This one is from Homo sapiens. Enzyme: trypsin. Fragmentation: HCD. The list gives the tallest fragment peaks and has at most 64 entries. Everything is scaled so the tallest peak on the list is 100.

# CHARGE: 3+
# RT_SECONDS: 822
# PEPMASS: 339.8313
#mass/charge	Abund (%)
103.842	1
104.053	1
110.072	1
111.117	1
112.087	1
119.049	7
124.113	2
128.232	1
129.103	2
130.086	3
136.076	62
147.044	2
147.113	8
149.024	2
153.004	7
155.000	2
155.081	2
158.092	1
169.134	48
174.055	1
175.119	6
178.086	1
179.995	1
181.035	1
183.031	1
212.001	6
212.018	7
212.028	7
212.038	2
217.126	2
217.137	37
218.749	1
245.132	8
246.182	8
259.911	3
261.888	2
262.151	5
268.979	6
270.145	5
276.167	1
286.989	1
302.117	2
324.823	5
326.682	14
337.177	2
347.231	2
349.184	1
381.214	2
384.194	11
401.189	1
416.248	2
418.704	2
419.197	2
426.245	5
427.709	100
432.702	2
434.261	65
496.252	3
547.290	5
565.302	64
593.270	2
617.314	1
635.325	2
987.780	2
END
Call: YSDRFSSR
Probability: 99%
Could also be: n/a
Calculated monoisotopic mass: 1016.4676 Da; Bonds covered: 7 of 7; From protein: Serine/arginine-rich splicing factor 5 (SRSF5, Q13243); Protein positions: 85-92; Precursor neutral mass: 1016.472 Da; Residues whose order the peaks leave open: none
Matched peaks: 112.087 is Imm-R-NH3; 136.076 is Imm-Y; 158.092 is y1-NH3; 175.119 is y1; 262.151 is y2; 326.682 is y5²⁺; 349.184 is y3; 384.194 is y6²⁺; 418.704 is y7-H2O²⁺; 419.197 is y7-NH3²⁺; 427.709 is y7²⁺; 496.252 is y4; 635.325 is y5-NH3